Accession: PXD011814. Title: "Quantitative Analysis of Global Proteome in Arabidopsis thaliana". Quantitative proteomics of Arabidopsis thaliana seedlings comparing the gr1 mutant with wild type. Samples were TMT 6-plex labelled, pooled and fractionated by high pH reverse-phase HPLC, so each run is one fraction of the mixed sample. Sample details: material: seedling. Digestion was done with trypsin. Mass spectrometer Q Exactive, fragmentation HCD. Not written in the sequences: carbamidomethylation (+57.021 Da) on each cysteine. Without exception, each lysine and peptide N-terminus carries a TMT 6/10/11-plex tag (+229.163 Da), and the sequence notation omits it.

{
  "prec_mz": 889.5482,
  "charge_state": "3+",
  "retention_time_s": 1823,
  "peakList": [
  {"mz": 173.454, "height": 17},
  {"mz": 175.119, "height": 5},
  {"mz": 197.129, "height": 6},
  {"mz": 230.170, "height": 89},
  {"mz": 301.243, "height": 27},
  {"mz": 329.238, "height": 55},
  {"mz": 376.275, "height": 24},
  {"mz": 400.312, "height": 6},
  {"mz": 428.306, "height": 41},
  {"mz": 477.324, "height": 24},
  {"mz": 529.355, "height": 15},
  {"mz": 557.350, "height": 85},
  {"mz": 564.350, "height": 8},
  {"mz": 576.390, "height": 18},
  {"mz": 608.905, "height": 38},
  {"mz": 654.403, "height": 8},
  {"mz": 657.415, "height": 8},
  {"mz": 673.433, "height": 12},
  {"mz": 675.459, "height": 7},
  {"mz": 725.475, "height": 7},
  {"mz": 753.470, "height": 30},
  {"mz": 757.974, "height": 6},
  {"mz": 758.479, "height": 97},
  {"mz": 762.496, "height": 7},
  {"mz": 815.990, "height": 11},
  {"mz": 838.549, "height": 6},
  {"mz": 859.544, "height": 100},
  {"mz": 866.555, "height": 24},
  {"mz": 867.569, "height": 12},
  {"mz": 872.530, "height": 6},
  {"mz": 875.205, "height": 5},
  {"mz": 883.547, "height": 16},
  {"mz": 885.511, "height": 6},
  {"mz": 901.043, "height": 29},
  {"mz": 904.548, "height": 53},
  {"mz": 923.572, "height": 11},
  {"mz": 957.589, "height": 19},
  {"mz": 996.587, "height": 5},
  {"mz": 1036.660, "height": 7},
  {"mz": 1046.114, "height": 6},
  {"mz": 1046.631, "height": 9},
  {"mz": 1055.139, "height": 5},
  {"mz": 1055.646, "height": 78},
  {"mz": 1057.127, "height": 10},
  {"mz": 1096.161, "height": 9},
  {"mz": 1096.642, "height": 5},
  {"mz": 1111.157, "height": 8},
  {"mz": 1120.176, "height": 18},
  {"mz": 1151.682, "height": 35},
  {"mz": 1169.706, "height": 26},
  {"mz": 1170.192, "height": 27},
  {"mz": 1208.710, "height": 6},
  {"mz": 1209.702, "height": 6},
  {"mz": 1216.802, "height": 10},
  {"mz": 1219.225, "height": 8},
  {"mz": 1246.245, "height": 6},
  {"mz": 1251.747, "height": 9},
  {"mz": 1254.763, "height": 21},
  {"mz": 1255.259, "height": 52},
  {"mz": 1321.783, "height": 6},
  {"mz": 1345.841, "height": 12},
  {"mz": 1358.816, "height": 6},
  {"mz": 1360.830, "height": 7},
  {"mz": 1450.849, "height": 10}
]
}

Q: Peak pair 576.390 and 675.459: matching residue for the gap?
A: The match is valine (V): gap 99.069, residue mass 99.068.

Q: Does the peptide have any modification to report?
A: No, none to report.

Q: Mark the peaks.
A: 376.275 = y1 +K | 477.324 = y2 +T | 576.390 = y3 +V | 675.459 = y4 +V | 762.496 = y5 +S | 859.544 = y6 +P | 1216.802 = y7 +K | 608.905 = y7²⁺ | 1345.841 = y8 +E | 673.433 = y8²⁺ | 758.479 = y10²⁺ +GI | 815.990 = y11²⁺ +D | 872.530 = y12²⁺ +L | 901.043 = y13²⁺ +G | 957.589 = y14²⁺ +I | 1055.646 = y16²⁺ +PV | 1120.176 = y17²⁺ +E | 1169.706 = y18²⁺ +V | 329.238 = b1 +V | 428.306 = b2 +V | 557.350 = b3 +E | 654.403 = b4 +P | 753.470 = b5 +V | 866.555 = b6 +I | 923.572 = b7 +G | 1036.660 = b8 +L | 1151.682 = b9 +D | 1208.710 = b10 +G | 1321.783 = b11 +I | 1450.849 = b12 +E | 904.548 = b13²⁺ +K | 996.587 = b15²⁺ +PS | 1046.114 = b16²⁺ +V | 1046.631 = y16-H2O²⁺ | 1111.157 = y17-H2O²⁺ | 301.243 = a1 | 400.312 = a2 | 529.355 = a3 | 725.475 = a5 | 883.547 = p-H2O³⁺ | 197.129 = internal PV | 657.415 = internal GIEK | 230.170 = intact tag

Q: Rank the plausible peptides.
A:
#1 VVEPVIGLDGIEKPSVVTK, 0.99

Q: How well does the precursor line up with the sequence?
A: The computed m/z is 889.5486; the error is therefore -0.4 ppm.

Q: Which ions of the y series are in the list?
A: y1, y2, y3, y4, y5, y6, y7, y8, y10, y11, y12, y13, y14, y16, y17 and y18.

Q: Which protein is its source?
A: Dihydrolipoyllysine-residue acetyltransferase component 1 of pyruvate dehydrogenase complex, mitochondrial (LTA3, Q0WQF7), residues 583 to 601 (other genes whose proteins hold it: 3).

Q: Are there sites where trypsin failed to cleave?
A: Zero.